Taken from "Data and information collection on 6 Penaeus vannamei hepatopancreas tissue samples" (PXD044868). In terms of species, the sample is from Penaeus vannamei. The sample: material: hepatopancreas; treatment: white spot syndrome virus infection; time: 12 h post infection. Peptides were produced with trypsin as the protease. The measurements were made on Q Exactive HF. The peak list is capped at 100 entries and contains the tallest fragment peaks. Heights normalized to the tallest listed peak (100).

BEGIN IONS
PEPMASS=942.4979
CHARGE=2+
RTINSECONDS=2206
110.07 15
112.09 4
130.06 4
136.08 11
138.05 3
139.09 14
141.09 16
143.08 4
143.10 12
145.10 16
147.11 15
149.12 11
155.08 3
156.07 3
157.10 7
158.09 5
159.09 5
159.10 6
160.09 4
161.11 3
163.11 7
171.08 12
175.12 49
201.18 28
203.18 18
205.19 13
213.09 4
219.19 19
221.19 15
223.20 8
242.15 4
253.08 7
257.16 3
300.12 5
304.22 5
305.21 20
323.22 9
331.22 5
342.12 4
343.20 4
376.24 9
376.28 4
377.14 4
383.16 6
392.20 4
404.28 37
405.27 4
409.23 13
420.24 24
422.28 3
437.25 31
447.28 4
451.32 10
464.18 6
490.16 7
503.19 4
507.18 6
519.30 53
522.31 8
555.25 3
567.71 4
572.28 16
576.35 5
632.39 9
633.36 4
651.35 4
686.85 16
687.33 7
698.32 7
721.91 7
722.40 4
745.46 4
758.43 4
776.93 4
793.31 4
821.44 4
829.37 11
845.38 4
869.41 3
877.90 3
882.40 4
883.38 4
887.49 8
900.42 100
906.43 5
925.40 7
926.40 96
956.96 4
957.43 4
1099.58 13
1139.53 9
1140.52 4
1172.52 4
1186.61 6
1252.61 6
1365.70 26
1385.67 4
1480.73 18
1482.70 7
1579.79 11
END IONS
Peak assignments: 110.07: H immonium | 112.09: R-NH3 immonium | 158.09: y(1)-NH3+ | 175.12: y(1)+ | 376.28: a(1)+ | 392.20: y(3)-NH3+ | 404.28: b(1)+ | 409.23: y(3)+ | 519.30: b(2)+ | 522.31: y(4)+ | 632.39: b(3)+ | 651.35: y(5)+ | 1139.53: y(9)+ | 1252.61: y(10)+ | 1365.70: y(11)+ | 1480.73: y(12)+
Top hit: [iTRAQ8plex]-VN[Deamidated]LIAQC[Carbamidomethyl]EELPHR
Estimated confidence: 0.99
Not ruled out: none
PTMs: an iTRAQ 8-plex tag on the N-terminus, deamidation on N2 and carbamidomethylation on C7
Calculated mass: 1882.9878 Da
Precursor mass error: -3.5 ppm
Intensity explained: 24%
Bond coverage: 8 of 12
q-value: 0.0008